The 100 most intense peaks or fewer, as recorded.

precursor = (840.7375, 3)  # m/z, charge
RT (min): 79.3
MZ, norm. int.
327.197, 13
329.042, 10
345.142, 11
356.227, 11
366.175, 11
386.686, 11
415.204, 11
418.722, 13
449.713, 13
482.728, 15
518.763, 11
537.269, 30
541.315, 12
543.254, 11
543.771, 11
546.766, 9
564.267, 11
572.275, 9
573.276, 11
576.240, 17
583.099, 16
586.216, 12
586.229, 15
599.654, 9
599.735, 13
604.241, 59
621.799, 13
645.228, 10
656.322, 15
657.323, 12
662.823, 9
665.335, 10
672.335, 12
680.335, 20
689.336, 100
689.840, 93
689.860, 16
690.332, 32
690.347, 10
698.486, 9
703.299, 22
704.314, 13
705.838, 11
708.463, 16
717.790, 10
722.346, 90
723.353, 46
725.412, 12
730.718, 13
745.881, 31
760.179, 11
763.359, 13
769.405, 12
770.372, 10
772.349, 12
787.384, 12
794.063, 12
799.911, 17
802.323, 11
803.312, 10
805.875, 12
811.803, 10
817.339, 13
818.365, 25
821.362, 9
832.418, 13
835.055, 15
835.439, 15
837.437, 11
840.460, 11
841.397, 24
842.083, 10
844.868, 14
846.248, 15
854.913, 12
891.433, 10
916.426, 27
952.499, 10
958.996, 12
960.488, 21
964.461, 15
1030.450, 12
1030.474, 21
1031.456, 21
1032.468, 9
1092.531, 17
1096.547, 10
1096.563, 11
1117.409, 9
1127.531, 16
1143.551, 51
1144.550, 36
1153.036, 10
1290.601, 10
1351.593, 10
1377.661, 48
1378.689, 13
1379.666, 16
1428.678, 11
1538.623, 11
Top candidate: GSDC[Propionamide]GIVNVNIPTSGAEIGGAFGGEK
Confidence: probable
Modified residues: propionamide on C4
Calculated mass: 2519.1962 Da
Mass error: -2.2 ppm
Intensity explained: 47%
Taxon: Homo sapiens
Precursor neutral mass: 2519.191 Da
Residues whose order the peaks leave open: G1-I6, P12-S14, G15-A16, G20-A21, F22-K26
Interpreted peaks: 345.142 internal SGAE, 537.269 y5, 546.766 y12^2, 586.229 b6-H2O, 604.241 b6, 665.335 y7, 680.335 y15-H2O^2, 689.336 y15^2, 689.840 y15^2 iso1, 690.347 y15^2 iso2, 703.299 b7, 722.346 y8, 723.353 y8 iso1, 745.881 y16^2, 817.339 b8, 835.055 prec-NH3^3, 835.439 y9, 916.426 b9, 958.996 y20^2, 964.461 y10, 1030.474 b10, 1092.531 y12, 1143.551 b11, 1144.550 b11 iso1, 1377.661 y15, 1428.678 b14

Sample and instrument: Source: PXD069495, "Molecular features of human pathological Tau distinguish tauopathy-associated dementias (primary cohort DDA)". Species: Homo sapiens. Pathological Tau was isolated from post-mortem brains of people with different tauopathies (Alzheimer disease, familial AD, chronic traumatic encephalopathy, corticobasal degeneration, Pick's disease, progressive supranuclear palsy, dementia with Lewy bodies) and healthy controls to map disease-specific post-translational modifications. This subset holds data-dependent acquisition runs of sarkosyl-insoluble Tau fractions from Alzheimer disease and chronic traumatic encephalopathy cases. Conditions of this sample: material: cerebral cortex; clinical group: Alzheimer disease; extract: sarkosyl-insoluble fraction. Digest: trypsin. Acquisition instrument: timsTOF Pro.